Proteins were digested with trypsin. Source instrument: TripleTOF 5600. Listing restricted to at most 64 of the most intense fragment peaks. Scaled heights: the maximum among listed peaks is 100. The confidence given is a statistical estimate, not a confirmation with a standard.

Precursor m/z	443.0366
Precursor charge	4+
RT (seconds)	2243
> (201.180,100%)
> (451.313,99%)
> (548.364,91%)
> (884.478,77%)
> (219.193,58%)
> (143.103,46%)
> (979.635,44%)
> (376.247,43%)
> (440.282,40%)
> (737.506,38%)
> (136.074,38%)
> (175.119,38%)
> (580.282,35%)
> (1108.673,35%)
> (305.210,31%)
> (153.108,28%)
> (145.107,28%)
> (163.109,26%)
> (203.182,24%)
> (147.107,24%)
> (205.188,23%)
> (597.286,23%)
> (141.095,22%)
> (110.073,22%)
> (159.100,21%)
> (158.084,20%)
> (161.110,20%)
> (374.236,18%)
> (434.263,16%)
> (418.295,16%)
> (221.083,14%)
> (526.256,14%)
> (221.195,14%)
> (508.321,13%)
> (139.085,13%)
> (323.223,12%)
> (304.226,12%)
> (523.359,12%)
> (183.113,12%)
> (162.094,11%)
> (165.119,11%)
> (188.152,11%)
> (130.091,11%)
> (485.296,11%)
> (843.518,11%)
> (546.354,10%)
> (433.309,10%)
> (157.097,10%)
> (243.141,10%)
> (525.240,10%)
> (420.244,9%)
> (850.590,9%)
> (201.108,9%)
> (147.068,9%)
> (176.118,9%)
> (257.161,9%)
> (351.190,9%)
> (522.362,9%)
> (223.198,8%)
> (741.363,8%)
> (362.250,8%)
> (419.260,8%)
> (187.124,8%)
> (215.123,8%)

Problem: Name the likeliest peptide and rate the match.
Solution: (+304.21)-K(+304.21)LEEIPK(+304.21)
ID confidence: very strong

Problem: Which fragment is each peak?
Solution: [(451.313, "y1"), (548.364, "y2"), (737.506, "b1"), (850.590, "b2"), (979.635, "b3"), (1108.673, "b4"), (305.210, "tag ion")]

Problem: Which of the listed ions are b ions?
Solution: b1, b2, b3 and b4.

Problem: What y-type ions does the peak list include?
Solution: y1 and y2.